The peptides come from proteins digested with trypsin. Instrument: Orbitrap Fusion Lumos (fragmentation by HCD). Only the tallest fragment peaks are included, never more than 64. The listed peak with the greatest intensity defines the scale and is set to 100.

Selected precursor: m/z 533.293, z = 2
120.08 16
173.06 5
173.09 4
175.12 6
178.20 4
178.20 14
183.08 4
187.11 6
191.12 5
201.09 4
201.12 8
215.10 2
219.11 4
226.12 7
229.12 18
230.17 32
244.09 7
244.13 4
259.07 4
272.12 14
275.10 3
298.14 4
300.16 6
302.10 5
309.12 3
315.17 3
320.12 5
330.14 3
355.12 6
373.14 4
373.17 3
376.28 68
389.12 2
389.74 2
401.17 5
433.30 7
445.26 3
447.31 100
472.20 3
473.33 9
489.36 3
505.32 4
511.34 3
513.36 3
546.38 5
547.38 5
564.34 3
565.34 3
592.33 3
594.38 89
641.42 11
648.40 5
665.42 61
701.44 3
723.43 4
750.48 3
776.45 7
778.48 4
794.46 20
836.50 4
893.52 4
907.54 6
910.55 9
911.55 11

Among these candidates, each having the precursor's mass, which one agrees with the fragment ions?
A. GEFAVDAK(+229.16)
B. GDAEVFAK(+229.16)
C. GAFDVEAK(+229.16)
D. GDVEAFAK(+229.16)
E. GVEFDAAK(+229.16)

Choose D, GDVEAFAK(+229.16). For the b and y ions, the match counts are 2 for A, 8 for B, 2 for C, 10 for D and 2 for E.

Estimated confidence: very strong
Peaks accounted for: 447.31 = y2, 594.38 = y3, 376.28 = y1, 665.42 = y4, 230.17 = tag ion, 794.46 = y5, 229.12 = internal VE, 120.08 = immonium F, 272.12 = b3, 201.12 = internal VE-28, 776.45 = y5-18, 300.16 = internal VEA, 187.11 = internal DV-28, 191.12 = internal AF-28, 401.17 = b4, 173.06 = b2, 219.11 = internal AF, 183.08 = internal EA-18, 201.09 = internal EA, 244.13 = a3, 173.09 = internal EA-28, 893.52 = y6, 373.17 = a4, 472.20 = b5, 215.10 = internal DV